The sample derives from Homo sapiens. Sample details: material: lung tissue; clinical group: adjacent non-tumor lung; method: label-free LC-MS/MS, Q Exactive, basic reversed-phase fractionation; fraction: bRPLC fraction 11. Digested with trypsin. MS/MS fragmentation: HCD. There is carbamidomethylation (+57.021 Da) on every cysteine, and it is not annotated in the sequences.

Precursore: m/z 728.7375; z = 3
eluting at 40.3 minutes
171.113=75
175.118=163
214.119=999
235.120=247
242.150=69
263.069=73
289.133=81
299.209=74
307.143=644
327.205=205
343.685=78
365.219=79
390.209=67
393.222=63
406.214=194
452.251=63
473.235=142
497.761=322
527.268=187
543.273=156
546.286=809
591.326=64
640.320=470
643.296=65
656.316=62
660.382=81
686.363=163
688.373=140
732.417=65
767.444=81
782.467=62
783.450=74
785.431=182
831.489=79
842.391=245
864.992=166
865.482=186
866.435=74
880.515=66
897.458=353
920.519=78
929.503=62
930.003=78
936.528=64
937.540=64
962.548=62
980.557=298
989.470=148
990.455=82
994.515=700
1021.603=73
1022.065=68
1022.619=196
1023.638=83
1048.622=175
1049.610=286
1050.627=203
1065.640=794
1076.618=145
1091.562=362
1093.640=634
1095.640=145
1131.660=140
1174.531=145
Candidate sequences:
- [+43.0058]-VALEGLRPTIPPGISPHVCK (prob. 99%)
PTMs: carbamylation on the N-terminus; Calculated monoisotopic mass: 2183.1885 Da; Share of listed intensity explained: 65%; From protein: Scaffold protein ILK (ILK, Q13418); Location: 404-423; Taxon: Homo sapiens
Marked peaks: {"307.143": "y2", "406.214": "y3", "543.273": "y4", "640.320": "y5", "897.458": "y8", "994.515": "y9", "497.761": "y9²⁺", "1091.562": "y10", "546.286": "y10²⁺", "864.992": "y16²⁺", "929.503": "y17²⁺", "214.119": "b2", "327.205": "b3", "782.467": "b7", "980.557": "b9", "1093.640": "b10", "289.133": "y2-H2O", "962.548": "b9-H2O", "1076.618": "b10-NH3", "299.209": "a3", "1065.640": "a10", "171.113": "internal GL", "235.120": "internal PH", "365.219": "internal IPPG", "452.251": "internal PPGIS", "930.003": "y17²⁺+i"}